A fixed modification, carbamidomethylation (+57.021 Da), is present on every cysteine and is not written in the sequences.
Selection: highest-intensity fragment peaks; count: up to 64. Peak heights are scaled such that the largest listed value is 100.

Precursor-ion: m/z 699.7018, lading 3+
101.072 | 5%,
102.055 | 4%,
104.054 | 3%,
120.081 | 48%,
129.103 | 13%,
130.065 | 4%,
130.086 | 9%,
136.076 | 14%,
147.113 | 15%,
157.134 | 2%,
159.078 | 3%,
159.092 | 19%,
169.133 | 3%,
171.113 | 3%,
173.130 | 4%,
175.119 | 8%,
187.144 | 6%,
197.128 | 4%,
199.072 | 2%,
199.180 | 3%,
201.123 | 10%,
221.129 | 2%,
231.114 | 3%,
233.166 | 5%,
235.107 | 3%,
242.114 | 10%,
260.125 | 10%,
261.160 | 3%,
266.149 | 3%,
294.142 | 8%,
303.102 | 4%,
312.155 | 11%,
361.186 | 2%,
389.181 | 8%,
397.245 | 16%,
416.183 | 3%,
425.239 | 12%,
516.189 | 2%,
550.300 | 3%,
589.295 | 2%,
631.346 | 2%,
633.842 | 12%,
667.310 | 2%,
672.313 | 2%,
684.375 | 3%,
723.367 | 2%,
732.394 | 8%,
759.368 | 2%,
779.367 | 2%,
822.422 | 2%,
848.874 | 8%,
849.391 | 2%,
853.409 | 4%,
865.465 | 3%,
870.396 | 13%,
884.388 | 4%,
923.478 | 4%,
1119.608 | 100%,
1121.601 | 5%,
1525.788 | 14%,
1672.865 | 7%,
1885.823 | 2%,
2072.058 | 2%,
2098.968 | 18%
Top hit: (-17.03)-QSLLFSATFPVTVKDFADK
ID confidence: 0.99
Mods: cyclisation to pyroglutamate on the N-terminus
Chemical formula: C99H149N21O29
Bond coverage: 9 of 18
From protein: Probable eukaryotic initiation factor 4A (Tb10.70.3290, Q38BK1)
Residues: 207-225
Taxon: Trypanosoma brucei
Peak labels:
101.072 | 5% Imm-Q,
102.055 | 4% ?,
104.054 | 3% ?,
120.081 | 48% Imm-F,
129.103 | 13% y1-H2O+,
130.065 | 4% ?,
130.086 | 9% y1-NH3+,
136.076 | 14% ?,
147.113 | 15% y1+,
157.134 | 2% ?,
159.078 | 3% int. SA,
159.092 | 19% ?,
169.133 | 3% int. PV-CO,
171.113 | 3% ?,
173.130 | 4% int. SL-CO,
175.119 | 8% ?,
187.144 | 6% ?,
197.128 | 4% int. PV,
199.072 | 2% b2+,
199.180 | 3% ?,
201.123 | 10% int. SL,
221.129 | 2% ?,
231.114 | 3% ?,
233.166 | 5% int. LF-CO,
235.107 | 3% int. FS,
242.114 | 10% int. SAT-H2O,
260.125 | 10% int. SAT,
261.160 | 3% int. LF,
266.149 | 3% ?,
294.142 | 8% b3-H2O+,
303.102 | 4% ?,
312.155 | 11% b3+,
361.186 | 2% ?,
389.181 | 8% ?,
397.245 | 16% a4+,
416.183 | 3% ?,
425.239 | 12% b4+,
516.189 | 2% ?,
550.300 | 3% ?,
589.295 | 2% ?,
631.346 | 2% ?,
633.842 | 12% y11++,
667.310 | 2% ?,
672.313 | 2% ?,
684.375 | 3% ?,
723.367 | 2% y6+,
732.394 | 8% ?,
759.368 | 2% ?,
779.367 | 2% ?,
822.422 | 2% ?,
848.874 | 8% ?,
849.391 | 2% ?,
853.409 | 4% ?,
865.465 | 3% ?,
870.396 | 13% ?,
884.388 | 4% ?,
923.478 | 4% y8+,
1119.608 | 100% y10+,
1121.601 | 5% ?,
1525.788 | 14% y14+,
1672.865 | 7% y15+,
1885.823 | 2% ?,
2072.058 | 2% ?,
2098.968 | 18% ?

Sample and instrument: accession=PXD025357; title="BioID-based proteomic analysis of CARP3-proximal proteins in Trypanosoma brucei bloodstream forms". This one is from Trypanosoma brucei. Sample details: material: cells; time: bloodstream form. The protein sample was treated with trypsin for digestion. The mass spectrometer was Q Exactive. Charge deconvolution was applied to those fragments whose charge was readable.